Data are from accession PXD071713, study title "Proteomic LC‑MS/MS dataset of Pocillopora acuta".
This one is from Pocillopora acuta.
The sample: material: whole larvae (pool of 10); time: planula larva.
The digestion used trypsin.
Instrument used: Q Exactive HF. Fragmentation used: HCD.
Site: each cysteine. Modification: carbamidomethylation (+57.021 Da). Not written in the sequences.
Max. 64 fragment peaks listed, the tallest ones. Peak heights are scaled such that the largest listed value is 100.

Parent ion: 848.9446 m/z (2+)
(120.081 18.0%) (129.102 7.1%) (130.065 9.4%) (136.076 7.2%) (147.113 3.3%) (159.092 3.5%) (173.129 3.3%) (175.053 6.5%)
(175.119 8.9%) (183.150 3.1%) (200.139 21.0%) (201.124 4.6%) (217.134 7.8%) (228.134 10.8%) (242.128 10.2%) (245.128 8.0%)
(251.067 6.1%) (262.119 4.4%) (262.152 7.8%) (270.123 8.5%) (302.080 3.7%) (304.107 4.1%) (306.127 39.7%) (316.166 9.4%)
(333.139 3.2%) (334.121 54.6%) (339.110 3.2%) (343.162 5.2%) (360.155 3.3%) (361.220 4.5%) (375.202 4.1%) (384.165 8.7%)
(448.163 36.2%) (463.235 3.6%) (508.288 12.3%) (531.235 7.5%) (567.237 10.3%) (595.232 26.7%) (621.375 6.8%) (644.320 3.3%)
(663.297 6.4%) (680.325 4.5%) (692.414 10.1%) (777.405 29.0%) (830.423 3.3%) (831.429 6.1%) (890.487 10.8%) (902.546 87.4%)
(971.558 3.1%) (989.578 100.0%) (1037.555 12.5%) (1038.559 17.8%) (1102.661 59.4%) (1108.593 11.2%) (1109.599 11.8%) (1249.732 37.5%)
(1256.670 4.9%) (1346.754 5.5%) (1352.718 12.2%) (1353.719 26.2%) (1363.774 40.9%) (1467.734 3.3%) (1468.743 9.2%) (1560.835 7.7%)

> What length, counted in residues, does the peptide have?
Its length is 14 residues.

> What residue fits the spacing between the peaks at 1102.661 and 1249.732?
For a gap of 147.071, the match is phenylalanine (F), with residue mass 147.068.

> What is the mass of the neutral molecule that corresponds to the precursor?
1695.875 Da, from (m/z − 1.00728) × 2.

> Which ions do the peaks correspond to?
175.119: y1 +R
262.152: y2 +S
361.220: y3 +V
508.288: y4 +F
621.375: y5 +L
692.414: y6 +A
902.546: y8 +PI
989.578: y9 +S
1102.661: y10 +L
1249.732: y11 +F
1363.774: y12 +N
334.121: b2 +M[Oxidation]W
448.163: b3 +N
595.232: b4 +F
971.558: y9-H2O
1346.754: y12-NH3
270.123: b2-CH4SO
384.165: b3-CH4SO
531.235: b4-CH4SO
644.320: b5-CH4SO
306.127: a2
567.237: a4
173.129: internal LS-CO
201.124: internal LS
262.119: internal NF
375.202: internal NFL
120.081: immonium F
159.092: immonium W

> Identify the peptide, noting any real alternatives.
M[Oxidation]WNFLSPIALFVSR (confident)

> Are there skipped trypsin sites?
None present.

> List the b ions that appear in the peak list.
b2, b3 and b4.

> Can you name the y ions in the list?
y1, y2, y3, y4, y5, y6, y8, y9, y10, y11 and y12.

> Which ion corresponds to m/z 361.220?
It is y3 at m/z 361.220: the last 3 residues (VSR), charge 1+.